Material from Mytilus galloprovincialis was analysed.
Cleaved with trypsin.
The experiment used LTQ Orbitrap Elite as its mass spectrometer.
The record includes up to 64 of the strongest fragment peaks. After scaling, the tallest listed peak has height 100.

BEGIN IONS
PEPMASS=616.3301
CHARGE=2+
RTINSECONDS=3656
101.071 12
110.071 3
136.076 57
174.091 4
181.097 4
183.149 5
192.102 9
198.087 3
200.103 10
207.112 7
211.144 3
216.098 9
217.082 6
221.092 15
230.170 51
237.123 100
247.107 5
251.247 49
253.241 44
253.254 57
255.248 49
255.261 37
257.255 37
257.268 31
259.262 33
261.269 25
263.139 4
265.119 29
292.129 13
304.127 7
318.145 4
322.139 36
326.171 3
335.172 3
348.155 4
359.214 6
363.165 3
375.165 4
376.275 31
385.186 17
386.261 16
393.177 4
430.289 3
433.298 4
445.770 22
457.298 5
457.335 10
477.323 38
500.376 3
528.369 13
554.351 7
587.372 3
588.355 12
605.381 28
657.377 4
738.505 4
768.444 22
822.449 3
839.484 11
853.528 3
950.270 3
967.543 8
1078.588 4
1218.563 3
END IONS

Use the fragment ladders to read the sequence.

The precursor ion (m/z 616.3301, charge 2+) has a neutral mass of 1230.646 Da.

The y-ion series, read from the C-terminus, with a start of 19.018 (water plus a proton):
y1 376.275: +357.257 = K(+229.16)
y2 477.323: +101.048 = T
y3 605.381: +128.058 = Q
y4 768.444: +163.063 = Y
y5 839.484: +71.040 = A
y ion 967.543: +128.059 = a gap that fits Q, or A + G (order open)
From the last y ion to the whole peptide (MH+): 264.11 = a gap that fits T + Y (order open)

b fragments, read from the N-terminus, starting with one proton (1.007):
b2 265.119: +264.112 = a gap that fits T + Y (order open)
b3 322.139: +57.020 = G
b4 393.177: +71.038 = A

Sequence with mass gaps: [264.112 Da]GAAYQTK[TMT6plex].

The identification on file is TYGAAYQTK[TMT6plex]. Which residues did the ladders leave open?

264.112 = TY (calculated 264.111)
Calculated mass 1230.645 Da; observed 1230.646 Da.

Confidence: 0.99
Assignments: 101.071: Q immonium; 136.076: Y immonium; 200.103: internal GAA; 230.170: cleaved tag; 237.123: a2; 247.107: b2-H2O; 265.119: b2; 292.129: internal YGA; 304.127: b3-H2O; 322.139: b3; 363.165: internal AYQ; 375.165: b4-H2O; 376.275: y1; 393.177: b4; 477.323: y2; 587.372: y3-H2O; 588.355: y3-NH3; 605.381: y3; 768.444: y4; 822.449: y5-NH3; 839.484: y5; 967.543: y7